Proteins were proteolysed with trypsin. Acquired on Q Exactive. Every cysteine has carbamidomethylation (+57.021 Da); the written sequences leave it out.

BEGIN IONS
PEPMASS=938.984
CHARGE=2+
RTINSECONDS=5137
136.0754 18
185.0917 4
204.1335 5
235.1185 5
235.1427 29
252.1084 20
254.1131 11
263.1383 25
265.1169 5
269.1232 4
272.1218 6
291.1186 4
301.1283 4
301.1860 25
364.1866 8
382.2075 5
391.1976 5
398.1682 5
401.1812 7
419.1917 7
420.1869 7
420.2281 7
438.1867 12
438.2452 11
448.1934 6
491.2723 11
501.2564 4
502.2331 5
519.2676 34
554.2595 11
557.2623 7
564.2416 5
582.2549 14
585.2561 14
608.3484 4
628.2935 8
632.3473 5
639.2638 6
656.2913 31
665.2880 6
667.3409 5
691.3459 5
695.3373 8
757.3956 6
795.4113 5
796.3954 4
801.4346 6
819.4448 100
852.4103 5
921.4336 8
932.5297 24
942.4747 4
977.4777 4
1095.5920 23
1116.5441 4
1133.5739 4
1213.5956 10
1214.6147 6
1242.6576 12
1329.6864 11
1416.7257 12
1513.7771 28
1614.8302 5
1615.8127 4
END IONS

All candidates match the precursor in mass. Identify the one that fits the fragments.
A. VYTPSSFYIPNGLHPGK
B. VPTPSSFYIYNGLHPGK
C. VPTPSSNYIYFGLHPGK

Best fit: A

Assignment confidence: almost certain
Fragment annotation: 204.13 -> y2, 301.19 -> y3, 438.25 -> y4, 608.35 -> y6, 819.44 -> y8, 932.53 -> y9, 1095.59 -> y10, 1242.66 -> y11, 1329.69 -> y12, 1416.73 -> y13, 1513.78 -> y14, 757.40 -> y14(2+), 1614.83 -> y15, 263.14 -> b2, 364.19 -> b3, 235.14 -> a2, 185.09 -> int PS, 235.12 -> int HP, 254.11 -> int PSS-H2O, 265.12 -> int YT, 269.12 -> int PNG, 272.12 -> int PSS, 382.21 -> int IPNG, 398.17 -> int SFY, 419.19 -> int PSSF, 519.27 -> int PNGLH, 582.25 -> int PSSFY, 695.34 -> int PSSFYI, 136.08 -> immonium Y